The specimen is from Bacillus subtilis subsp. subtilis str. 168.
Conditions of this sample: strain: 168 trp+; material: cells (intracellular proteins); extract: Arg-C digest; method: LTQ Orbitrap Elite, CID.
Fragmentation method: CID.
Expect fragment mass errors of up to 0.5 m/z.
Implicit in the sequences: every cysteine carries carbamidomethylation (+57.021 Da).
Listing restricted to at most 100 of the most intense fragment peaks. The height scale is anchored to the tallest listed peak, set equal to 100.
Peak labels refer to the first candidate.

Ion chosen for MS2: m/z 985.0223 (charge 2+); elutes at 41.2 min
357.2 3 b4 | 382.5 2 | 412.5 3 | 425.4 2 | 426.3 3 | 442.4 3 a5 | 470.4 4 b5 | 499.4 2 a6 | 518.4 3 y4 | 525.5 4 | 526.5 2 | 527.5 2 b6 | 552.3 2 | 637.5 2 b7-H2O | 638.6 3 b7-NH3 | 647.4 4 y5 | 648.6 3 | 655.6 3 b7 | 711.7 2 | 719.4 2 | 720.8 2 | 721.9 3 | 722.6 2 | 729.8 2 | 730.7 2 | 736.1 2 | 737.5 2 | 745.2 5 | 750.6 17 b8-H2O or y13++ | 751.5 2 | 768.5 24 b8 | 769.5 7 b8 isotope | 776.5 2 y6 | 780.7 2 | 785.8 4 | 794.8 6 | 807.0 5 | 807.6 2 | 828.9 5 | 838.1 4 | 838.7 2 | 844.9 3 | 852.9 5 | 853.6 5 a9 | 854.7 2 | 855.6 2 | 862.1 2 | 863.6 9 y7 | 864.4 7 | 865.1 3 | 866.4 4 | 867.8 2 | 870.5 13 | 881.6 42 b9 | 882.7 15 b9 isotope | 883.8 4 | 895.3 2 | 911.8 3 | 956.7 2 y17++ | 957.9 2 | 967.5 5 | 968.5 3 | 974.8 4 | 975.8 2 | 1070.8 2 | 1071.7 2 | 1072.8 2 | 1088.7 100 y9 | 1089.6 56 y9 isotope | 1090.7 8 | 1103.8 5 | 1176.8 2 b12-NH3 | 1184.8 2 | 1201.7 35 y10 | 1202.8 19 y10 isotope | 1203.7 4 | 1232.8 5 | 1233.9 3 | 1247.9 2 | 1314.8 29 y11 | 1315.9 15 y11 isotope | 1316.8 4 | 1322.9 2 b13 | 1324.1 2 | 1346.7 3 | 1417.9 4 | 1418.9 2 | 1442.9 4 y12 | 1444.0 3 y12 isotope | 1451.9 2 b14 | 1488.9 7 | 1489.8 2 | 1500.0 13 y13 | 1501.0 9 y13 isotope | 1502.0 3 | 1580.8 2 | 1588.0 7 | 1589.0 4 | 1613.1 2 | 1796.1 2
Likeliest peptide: GGEIIGKLLPQSEEEITR (confidence 90%)
Molecular formula: C85H145N23O30
Calculated monoisotopic mass: 1968.0528 Da
Precursor mass error: -11.5 ppm
Share of listed intensity explained: 67%
Cleavages seen: 11 of 17
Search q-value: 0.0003
Protein's organism: Bacillus subtilis